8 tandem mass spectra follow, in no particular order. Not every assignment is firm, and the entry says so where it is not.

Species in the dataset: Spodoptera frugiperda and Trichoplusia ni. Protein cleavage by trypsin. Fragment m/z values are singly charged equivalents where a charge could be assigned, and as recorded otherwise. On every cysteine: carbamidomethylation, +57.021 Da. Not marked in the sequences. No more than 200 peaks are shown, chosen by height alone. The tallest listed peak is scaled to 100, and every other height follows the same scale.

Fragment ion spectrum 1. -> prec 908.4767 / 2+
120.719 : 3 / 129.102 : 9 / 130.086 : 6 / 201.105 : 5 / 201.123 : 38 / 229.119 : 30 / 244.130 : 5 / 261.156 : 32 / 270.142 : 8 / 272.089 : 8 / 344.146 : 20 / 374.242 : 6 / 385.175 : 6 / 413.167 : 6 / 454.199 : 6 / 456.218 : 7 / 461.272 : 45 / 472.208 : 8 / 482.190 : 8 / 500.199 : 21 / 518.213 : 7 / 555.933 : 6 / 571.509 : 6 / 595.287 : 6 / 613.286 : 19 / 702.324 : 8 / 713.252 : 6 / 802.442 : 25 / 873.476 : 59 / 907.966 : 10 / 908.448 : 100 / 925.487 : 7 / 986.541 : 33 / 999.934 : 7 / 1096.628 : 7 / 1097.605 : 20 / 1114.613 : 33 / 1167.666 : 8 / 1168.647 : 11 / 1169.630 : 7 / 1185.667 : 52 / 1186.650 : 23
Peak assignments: 873.476 (y8+), 1185.667 (y11+), 461.272 (y4+), 201.123 (a2+), 1114.613 (y10+), 261.156 (y2+), 229.119 (b2+), 802.442 (y7+), 500.199 (b5-H2O+), 344.146 (b3+), 1097.605 (y10-NH3+), 613.286 (b6-H2O+), 1168.647 (y11-NH3+), 129.102 (y1-H2O+), 702.324 (b7+), 1167.666 (y11-H2O+), 1096.628 (y10-H2O+), 518.213 (b5+), 374.242 (y3+), 413.167 (b4-H2O+), 130.086 (y1-NH3+), 244.130 (y2-NH3+)
Proposed peptides:
* DLDSSLAQLANNLSINK	99%
Modifications: none
Precursor neutral mass: 1814.939 Da
Peptide ends: one end was not made by the enzyme

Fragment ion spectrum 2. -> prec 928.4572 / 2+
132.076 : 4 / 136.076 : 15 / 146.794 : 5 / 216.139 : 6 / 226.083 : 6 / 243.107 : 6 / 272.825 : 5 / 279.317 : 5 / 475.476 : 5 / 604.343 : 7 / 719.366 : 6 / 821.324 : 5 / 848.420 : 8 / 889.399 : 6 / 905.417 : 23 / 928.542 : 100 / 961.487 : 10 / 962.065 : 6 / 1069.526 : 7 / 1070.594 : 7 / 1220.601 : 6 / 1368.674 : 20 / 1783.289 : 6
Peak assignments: 1368.674 (y12+), 136.076 (immonium Y), 961.487 (y9+), 848.420 (y8+), 604.343 (y6+), 719.366 (y7+)
Proposed peptides:
* TASDIYMLLEN[Deamidated]TSGALR	90%
Modifications: deamidation on N11
Precursor neutral mass: 1854.900 Da

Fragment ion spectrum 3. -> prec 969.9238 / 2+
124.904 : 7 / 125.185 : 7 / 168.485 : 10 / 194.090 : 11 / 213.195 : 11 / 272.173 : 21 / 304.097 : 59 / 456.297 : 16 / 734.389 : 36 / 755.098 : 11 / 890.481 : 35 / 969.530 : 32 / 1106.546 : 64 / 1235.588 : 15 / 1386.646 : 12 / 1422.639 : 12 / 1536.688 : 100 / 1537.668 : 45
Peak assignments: 1536.688 (y14+), 1106.546 (y10+), 304.097 (b3+), 734.389 (y6+), 890.481 (y8+), 272.173 (y2+), 456.297 (y4+), 1235.588 (y11+)
Proposed peptides:
* DGMVN[Deamidated]GEESEGVYDLAPR	90%
Modifications: deamidation on N5
Precursor neutral mass: 1937.833 Da

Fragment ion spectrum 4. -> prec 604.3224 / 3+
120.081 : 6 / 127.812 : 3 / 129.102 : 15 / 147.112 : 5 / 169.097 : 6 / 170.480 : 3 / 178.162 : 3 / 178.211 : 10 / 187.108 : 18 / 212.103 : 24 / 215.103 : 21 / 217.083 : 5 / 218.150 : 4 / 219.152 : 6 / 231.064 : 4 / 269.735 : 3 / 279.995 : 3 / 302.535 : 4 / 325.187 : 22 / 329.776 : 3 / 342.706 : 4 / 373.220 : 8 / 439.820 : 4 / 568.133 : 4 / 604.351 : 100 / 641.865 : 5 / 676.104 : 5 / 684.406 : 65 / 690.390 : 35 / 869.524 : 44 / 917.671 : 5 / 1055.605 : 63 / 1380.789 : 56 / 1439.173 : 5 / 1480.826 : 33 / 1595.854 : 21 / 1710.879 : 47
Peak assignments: 684.406 (y6+), 1055.605 (y9+), 1710.879 (y15+), 869.524 (y8+), 690.390 (y12++), 1480.826 (y13+), 212.103 (PN internal), 325.187 (PNI internal), 215.103 (b2+), 1595.854 (y14+), 187.108 (a2+), 373.220 (y3+), 641.865 (y11++), 217.083 (DT internal), 342.706 (y6++), 231.064 (DD internal)
Proposed peptides:
* VDDTPNIWGKPTLPTR with an M+1 precursor	99%
Modifications: none
Precursor neutral mass: 1809.945 Da (M+1 peak)

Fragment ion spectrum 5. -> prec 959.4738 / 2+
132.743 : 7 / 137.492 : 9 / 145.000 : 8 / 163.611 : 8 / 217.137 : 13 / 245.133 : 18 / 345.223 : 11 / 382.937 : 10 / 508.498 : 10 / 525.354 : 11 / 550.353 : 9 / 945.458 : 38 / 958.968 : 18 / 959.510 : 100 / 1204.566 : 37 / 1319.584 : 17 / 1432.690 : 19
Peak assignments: 945.458 (y8+), 1204.566 (y11+), 1432.690 (y13+), 245.133 (b2+), 1319.584 (y12+), 217.137 (a2+), 345.223 (y3+)
Proposed peptides:
* MLLQLDGTTPVCEDIGR	90%
Modifications: only the fixed ones
Precursor neutral mass: 1916.933 Da
Peptide ends: one end was not made by the enzyme

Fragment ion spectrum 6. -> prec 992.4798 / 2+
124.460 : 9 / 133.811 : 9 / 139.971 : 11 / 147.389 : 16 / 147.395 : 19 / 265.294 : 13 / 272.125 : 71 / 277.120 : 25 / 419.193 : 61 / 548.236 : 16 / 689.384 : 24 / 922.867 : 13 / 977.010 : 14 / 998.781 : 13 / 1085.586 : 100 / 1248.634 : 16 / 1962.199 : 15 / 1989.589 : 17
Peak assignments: 1085.586 (y10+), 272.125 (b2+), 419.193 (b3+), 277.120 (FE internal), 689.384 (y6+), 548.236 (b4+)
Proposed peptides:
* [Carbamyl]-DIFESTYPDLAAEQTLK	40%
* none of these	60%
Precursor neutral mass: 1982.945 Da

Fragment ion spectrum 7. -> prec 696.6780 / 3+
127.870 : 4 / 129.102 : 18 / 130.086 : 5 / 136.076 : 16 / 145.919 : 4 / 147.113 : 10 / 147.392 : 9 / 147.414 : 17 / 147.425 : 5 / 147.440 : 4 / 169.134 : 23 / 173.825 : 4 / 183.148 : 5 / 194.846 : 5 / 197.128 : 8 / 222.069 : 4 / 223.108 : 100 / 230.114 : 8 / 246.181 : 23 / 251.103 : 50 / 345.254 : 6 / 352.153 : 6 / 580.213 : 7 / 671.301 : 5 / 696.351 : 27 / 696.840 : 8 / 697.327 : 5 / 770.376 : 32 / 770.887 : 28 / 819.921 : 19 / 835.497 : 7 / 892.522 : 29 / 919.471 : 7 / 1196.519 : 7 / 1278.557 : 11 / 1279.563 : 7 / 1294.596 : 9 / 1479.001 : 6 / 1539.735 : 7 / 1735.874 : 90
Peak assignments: 223.108 (a2+), 1735.874 (y16+), 251.103 (b2+), 770.376 (y14++), 892.522 (y8+), 246.181 (y2+), 169.134 (PV-CO internal), 819.921 (y15++), 129.102 (y1-H2O+), 136.076 (immonium Y), 147.113 (y1+), 197.128 (PV internal), 835.497 (y7+), 1539.735 (y14+), 352.153 (b3+), 345.254 (y3+), 130.086 (y1-NH3+)
Proposed peptides:
* SYTPVSSDDDKGYVDLVVK with an M+1 precursor	99%
Modifications: none
Precursor neutral mass: 2087.012 Da (M+1 peak)

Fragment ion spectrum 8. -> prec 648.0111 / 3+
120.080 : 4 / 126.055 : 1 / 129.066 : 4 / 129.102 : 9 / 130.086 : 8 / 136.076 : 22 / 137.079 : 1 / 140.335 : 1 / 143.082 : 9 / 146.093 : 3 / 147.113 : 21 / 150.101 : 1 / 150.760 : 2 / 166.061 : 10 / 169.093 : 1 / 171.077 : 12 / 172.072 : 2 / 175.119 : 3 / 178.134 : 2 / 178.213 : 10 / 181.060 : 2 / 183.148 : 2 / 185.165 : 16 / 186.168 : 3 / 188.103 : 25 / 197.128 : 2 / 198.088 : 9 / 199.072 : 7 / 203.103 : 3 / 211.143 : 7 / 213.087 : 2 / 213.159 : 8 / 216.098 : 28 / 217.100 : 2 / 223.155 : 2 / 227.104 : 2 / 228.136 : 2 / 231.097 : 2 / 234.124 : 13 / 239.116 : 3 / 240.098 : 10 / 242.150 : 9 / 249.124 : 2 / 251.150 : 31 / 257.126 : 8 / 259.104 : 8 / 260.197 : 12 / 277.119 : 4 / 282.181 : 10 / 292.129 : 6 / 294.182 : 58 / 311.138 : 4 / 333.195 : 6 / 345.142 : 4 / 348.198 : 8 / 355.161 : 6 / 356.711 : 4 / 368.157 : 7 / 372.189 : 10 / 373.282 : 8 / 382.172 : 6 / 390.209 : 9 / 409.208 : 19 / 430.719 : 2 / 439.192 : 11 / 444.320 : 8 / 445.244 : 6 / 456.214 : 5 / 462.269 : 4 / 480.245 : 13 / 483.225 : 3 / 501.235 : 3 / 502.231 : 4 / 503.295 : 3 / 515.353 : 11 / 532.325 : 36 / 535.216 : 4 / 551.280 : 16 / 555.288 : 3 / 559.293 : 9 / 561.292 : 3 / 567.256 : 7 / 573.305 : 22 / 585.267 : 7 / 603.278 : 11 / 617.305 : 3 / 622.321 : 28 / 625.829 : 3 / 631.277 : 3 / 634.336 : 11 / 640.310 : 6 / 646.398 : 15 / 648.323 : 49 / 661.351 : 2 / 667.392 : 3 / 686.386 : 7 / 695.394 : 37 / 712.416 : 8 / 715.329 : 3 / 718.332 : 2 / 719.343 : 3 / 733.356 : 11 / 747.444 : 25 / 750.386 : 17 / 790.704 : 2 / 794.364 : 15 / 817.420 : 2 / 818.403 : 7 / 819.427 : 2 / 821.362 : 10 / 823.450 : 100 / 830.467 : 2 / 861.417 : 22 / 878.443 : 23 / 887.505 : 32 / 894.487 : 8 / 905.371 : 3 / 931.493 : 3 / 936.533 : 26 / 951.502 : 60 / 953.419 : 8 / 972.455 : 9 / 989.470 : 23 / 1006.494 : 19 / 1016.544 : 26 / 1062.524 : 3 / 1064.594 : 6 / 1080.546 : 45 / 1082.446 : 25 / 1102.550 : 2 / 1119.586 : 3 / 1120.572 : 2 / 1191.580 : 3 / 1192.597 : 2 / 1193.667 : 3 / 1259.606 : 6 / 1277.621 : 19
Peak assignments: 823.450 (b7+), 294.182 (y2+), 695.394 (b6+), 532.325 (b5+), 251.150 (b2+), 622.321 (y6+), 936.533 (b8+), 989.470 (y9-NH3+), 878.443 (y8+), 861.417 (y8-NH3+), 573.305 (PLAYQ internal), 136.076 (immonium Y), 147.113 (y1+), 1006.494 (y9+), 409.208 (y3+), 750.386 (y7+), 551.280 (y5+), 480.245 (y4+), 733.356 (y7-NH3+), 282.181 (PLA internal), 129.102 (y1-H2O+), 143.082 (AA internal), 242.150 (QI internal), 257.126 (QQ internal), 130.086 (y1-NH3+), 348.198 (b3+), 686.386 (PLAYQI internal), 211.143 (PL internal), 445.244 (PLAY internal), 292.129 (YQ internal), 1064.594 (b9+), 120.080 (immonium F), 1119.586 (y10+), 667.392 (a6+), 183.148 (PL-CO internal), 1102.550 (y10-NH3+), 223.155 (a2+), 137.079 (immonium Y isotope)
Proposed peptides:
* IHPLAYQIQQQAAAN[Deamidated]FK	99%
Modifications: deamidation on N15
Precursor neutral mass: 1941.011 Da